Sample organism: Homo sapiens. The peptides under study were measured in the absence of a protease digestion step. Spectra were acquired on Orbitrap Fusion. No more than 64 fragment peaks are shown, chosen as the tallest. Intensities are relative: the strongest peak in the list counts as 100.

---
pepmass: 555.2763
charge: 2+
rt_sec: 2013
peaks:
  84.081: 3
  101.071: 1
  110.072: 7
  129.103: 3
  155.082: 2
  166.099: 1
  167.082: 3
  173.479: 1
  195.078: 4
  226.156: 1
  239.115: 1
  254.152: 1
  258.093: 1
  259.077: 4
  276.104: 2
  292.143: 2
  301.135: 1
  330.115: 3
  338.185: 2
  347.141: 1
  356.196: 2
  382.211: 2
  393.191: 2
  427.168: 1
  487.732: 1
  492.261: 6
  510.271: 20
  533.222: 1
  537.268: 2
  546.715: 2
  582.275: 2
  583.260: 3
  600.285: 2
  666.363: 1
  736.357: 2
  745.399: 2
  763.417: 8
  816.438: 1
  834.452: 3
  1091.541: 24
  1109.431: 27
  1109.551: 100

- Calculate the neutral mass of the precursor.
  Neutral mass: 1108.538 Da; formula: (m/z − 1.00728) × 2.

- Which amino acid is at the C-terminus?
  Valine (V).

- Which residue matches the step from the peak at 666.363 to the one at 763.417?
  A gap of 97.054 fits proline (P), residue mass 97.053.

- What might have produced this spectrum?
  QM(+15.99)APGVPGHTV, 99%

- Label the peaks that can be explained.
  1109.551 precursor, 510.271 y5, 763.417 y8, 110.072 immonium H, 492.261 y5-H2O, 259.077 b2-NH3, 834.452 y9, 583.260 b6-NH3, 330.115 b3-NH3, 582.275 b6-H2O, 382.211 y8²⁺, 736.357 b8-H2O, 338.185 y3-H2O, 292.143 internal PGH, 276.104 b2, 600.285 b6, 393.191 internal PGHT, 356.196 y3, 745.399 y8-H2O, 816.438 y9-H2O, 258.093 b2-H2O, 347.141 b3, 487.732 b10-H2O²⁺, 666.363 y7, 427.168 b4-NH3, 254.152 internal PGV, 101.071 a1

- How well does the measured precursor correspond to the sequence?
  theoretical_mz=555.2740; error=+4.1 ppm.